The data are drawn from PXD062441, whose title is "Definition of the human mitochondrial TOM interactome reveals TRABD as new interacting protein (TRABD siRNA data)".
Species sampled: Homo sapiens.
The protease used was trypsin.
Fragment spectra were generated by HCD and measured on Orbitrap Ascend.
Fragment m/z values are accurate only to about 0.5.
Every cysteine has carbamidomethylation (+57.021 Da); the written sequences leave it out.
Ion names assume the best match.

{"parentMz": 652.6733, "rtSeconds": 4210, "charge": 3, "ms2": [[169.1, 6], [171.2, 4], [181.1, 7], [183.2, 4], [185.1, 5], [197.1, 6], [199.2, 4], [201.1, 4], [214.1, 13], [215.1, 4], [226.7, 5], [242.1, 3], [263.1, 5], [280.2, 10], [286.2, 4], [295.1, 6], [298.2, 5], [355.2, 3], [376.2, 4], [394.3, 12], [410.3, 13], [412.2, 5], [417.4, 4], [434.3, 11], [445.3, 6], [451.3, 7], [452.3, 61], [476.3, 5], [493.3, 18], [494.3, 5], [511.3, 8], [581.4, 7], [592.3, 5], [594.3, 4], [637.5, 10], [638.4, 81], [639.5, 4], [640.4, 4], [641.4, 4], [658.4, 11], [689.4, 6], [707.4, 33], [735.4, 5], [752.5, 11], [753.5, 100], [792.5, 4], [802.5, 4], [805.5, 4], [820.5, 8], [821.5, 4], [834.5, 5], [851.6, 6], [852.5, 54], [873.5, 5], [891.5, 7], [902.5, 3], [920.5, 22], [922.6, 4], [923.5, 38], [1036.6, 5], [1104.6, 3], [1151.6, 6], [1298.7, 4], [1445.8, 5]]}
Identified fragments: 185.1 (y1 +R(+10)), 242.1 (y2 +G), 355.2 (y3 +L), 452.3 (y4 +P), 226.7 (y4^2+), 581.4 (y5 +E), 638.4 (y6 +G), 753.5 (y7 +D), 852.5 (y8 +V), 923.5 (y9 +A), 1036.6 (y10 +I), 1151.6 (y11 +D), 1298.7 (y12 +F), 1445.8 (y13 +F), 214.1 (b2 +VN), 412.2 (b4 +PT), 511.3 (b5 +V), 658.4 (b6 +F), 805.5 (b7 +F), 920.5 (b8 +D), 1104.6 (b10 +IA), 434.3 (y4-18), 735.4 (y7-18), 834.5 (y8-18), 197.1 (b2-17), 394.3 (b4-18), 493.3 (b5-18), 640.4 (b6-18), 902.5 (b8-18), 792.5 (b15-18^2+), 639.5 (y6 isotope)
Putative IDs:
1) VNPTVFFDIAVDGEPLGR(+10) - 0.99
PTMs: a heavy SILAC label on R18; Chemical formula: C83[13C]6H136N18[15N]4O27; Calculated mass: 1955.0028 Da; Mass error: -2.4 ppm; Intensity explained: 71%; Measured neutral mass: 1954.998 Da; Order not fixed by the main ion series: V1-N2, P3-T4